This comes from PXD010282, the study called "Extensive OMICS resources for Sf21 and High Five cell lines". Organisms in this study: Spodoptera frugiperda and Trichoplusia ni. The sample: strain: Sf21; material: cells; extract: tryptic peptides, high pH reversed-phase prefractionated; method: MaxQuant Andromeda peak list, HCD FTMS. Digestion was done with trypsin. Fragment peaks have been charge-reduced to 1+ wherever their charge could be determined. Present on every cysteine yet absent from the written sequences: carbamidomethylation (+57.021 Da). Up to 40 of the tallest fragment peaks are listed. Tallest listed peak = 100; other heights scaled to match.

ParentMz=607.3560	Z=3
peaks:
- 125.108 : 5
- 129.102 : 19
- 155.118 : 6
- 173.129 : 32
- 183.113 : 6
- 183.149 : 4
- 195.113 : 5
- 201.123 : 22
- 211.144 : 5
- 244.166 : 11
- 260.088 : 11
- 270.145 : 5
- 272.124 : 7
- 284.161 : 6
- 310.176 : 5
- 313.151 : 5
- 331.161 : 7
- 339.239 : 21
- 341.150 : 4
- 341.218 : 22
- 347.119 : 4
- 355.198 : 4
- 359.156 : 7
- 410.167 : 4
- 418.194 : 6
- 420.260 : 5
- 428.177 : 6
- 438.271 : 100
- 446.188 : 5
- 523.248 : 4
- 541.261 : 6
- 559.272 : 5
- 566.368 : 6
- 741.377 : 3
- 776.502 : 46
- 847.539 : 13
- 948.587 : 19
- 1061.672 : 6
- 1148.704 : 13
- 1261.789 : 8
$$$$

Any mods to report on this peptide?
None to report.

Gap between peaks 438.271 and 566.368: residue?
The gap is 128.097, which matches lysine (K), residue mass 128.095.

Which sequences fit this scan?
LSSDGVLSITAPLKPPPK - very strong, 99%

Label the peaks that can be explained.
129.102  y1-H2O
173.129  a2
183.113  b2-H2O
183.149  int. PL-CO
195.113  int. PP
201.123  b2
211.144  int. PL
244.166  y2
260.088  int. SDG
270.145  b3-H2O
272.124  int. DGV
339.239  int. PLK
341.218  y3
347.119  int. SSDG
359.156  int. SDGV
420.260  y4-H2O
438.271  y4
541.261  b6-H2O
559.272  b6
566.368  y5
741.377  b8-H2O
776.502  y7
847.539  y8
948.587  y9
1061.672  y10
1148.704  y11
1261.789  y12

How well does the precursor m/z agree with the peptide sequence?
A theoretical m/z of 607.3558 puts the error at +0.4 ppm.

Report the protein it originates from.
Heat shock protein (SFRICE022535.2, A0A2H1WH29, Spodoptera frugiperda), residues 134 to 151 (not unique: other genes encoding it, 2).

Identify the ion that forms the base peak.
The ion observed at m/z 438.271 is y4. It represents the last 4 residues (PPPK), charge 1+.

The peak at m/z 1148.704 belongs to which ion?
Ion y11 is the peak at m/z 1148.704: the last 11 residues (SITAPLKPPPK), charge 1+.